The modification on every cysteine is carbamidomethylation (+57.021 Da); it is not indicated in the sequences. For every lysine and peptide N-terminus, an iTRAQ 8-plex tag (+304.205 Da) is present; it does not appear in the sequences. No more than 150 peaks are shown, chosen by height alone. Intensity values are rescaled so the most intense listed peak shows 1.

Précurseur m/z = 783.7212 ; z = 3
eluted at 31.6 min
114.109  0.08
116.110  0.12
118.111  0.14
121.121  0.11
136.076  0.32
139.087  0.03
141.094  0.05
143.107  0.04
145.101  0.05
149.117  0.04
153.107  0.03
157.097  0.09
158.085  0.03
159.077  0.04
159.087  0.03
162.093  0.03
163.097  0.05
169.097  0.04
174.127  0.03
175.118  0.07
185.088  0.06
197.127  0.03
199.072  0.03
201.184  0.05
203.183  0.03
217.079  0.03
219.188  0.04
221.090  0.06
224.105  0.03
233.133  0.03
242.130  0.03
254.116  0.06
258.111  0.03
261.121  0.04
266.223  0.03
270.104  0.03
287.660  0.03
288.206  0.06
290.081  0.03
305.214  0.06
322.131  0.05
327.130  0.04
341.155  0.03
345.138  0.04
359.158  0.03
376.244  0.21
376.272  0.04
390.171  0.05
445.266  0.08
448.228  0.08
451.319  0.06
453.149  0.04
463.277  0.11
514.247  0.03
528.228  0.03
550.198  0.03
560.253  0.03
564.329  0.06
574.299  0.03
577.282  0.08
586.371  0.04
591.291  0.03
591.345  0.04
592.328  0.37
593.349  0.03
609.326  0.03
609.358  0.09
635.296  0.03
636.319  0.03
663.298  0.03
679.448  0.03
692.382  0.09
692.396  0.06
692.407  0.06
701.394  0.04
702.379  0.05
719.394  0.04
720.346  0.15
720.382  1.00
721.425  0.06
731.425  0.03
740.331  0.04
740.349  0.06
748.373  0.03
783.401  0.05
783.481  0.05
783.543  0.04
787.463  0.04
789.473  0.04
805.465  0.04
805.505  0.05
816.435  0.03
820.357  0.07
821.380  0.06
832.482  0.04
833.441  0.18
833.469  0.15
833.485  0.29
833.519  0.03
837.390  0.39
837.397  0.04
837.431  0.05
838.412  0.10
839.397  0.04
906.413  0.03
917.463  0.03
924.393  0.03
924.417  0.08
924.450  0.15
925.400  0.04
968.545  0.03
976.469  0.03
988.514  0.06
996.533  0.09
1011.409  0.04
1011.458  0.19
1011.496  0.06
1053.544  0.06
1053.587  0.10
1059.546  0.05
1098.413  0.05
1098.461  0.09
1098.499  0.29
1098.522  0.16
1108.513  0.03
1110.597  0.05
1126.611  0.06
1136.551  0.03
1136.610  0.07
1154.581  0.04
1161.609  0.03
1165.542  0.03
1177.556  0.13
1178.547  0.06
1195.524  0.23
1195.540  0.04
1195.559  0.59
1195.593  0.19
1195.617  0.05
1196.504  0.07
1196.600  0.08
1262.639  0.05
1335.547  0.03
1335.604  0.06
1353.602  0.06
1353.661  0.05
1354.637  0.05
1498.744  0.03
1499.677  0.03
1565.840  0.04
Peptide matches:
* ASEQIYGTPSSSPYECLR - 0.99
Matched intensity: 45%
Taxon: Felis catus
Precursor neutral mass: 2348.142 Da
Residues the ladder does not order: none
Annotated peaks:
- reporter, 114.109
- reporter, 116.110
- reporter, 118.111
- reporter, 121.121
- Y immonium, 136.076
- int(GT), 159.077
- y1, 175.118
- int(YG), 221.090
- int(PY), 261.121
- y2, 288.206
- int(EC), 290.081
- cleaved tag, 305.214
- int(SEQ-H2O), 327.130
- int(SEQ), 345.138
- int(PSSS), 359.158
- b1, 376.244
- b2-H2O, 445.266
- y3, 448.228
- b2, 463.277
- int(PYEC), 550.198
- y4-NH3, 560.253
- a3, 564.329
- y4, 577.282
- b3, 592.328
- a4, 692.382
- b4-H2O, 702.379
- b4, 720.382
- y5, 740.331
- a5, 805.465
- b5-NH3, 816.435
- y6-NH3, 820.357
- b5, 833.469
- y6, 837.390
- y7-H2O, 906.413
- y7, 924.417
- b6, 996.533
- y8, 1011.458
- b7, 1053.544
- y9, 1098.499
- b8-H2O, 1136.610
- b8, 1154.581
- y10, 1195.540
- y12-H2O, 1335.604
- y12, 1353.602

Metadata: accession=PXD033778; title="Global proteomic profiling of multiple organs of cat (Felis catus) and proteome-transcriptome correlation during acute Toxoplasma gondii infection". Sample organism: Felis catus. The sample: time: 7 days post-infection. The protease here was trypsin. Acquisition instrument: TripleTOF 5600.